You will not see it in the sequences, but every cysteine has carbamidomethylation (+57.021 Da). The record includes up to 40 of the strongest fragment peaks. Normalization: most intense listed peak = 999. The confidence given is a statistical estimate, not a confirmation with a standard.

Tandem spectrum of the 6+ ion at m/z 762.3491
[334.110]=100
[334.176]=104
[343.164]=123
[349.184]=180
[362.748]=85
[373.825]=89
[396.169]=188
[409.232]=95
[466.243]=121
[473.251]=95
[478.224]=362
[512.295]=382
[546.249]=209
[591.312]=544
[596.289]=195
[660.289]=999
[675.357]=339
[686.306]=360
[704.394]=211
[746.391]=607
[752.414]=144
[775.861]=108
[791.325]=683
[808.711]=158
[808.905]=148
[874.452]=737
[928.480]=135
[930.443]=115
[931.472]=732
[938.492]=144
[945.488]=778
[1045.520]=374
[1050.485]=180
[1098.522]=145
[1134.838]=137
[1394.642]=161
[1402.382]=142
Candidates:
  RM[Oxidation]GNANMIDSM[Oxidation]VHDGLWDAFNDYHMGITADNVAQAYHISR (0.40)
  RM[Oxidation]GNANMIDSMVHDGLWDAFNDYHM[Oxidation]GITADNVAQAYHISR (0.20)
Assignments (best match): b7^2 (396.169), y8^2 (473.251), y4 (512.295), b5 (546.249), b6-CH4SO (596.289), b6 (660.289), y5 (675.357), y6 (746.391), b7 (791.325), y7 (874.452), y8-NH3 (928.480), y8 (945.488)

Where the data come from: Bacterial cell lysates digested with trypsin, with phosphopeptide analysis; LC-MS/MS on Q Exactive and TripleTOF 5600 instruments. The sample: organism: Helicobacter pylori. Proteins were proteolysed with trypsin.